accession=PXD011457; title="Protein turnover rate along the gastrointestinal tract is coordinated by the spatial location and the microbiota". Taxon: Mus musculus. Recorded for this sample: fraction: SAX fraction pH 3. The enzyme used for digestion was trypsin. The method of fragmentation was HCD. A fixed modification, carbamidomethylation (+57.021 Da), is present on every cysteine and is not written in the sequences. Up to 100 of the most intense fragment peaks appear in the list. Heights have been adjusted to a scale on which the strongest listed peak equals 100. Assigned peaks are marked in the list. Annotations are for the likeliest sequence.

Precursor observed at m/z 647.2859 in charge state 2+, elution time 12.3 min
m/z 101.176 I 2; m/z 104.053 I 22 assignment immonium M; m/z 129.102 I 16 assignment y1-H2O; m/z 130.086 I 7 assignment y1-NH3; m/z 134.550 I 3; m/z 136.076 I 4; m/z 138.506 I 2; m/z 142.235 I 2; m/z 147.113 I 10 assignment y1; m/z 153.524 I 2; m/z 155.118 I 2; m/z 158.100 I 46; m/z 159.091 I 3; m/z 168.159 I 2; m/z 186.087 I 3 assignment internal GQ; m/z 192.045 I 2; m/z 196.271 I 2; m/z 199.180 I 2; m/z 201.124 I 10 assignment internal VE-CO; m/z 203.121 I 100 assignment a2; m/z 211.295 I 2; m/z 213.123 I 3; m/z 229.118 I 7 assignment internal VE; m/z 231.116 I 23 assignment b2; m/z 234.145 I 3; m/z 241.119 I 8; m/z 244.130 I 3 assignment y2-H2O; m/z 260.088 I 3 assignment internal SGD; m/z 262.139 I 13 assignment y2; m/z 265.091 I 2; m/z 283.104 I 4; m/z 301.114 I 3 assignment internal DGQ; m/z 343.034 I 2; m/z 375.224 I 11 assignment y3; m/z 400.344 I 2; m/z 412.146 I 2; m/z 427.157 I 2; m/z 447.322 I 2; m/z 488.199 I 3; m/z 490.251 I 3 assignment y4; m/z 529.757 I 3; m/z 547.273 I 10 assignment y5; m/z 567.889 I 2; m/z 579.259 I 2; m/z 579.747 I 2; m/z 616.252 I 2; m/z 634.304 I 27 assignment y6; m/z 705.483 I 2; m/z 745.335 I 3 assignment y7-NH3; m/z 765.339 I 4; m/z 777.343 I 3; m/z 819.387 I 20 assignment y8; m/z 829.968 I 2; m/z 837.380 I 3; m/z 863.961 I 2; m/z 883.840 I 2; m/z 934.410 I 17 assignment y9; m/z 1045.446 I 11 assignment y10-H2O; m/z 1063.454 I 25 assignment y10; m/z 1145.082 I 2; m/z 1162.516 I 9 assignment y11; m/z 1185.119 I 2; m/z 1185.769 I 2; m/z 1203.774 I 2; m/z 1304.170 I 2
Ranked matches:
- MVEDGQSGDLDK [almost certain]
Modified residues: none
Monoisotopic mass: 1292.5554 Da
Explained intensity: 70%
Bond coverage: 10 of 11
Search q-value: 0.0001
Protein match: Ras-responsive element-binding protein 1 (Rreb1, Q3UH06)
Protein positions: 189-200
Protein's organism: Mus musculus
Observed mass: 1292.557 Da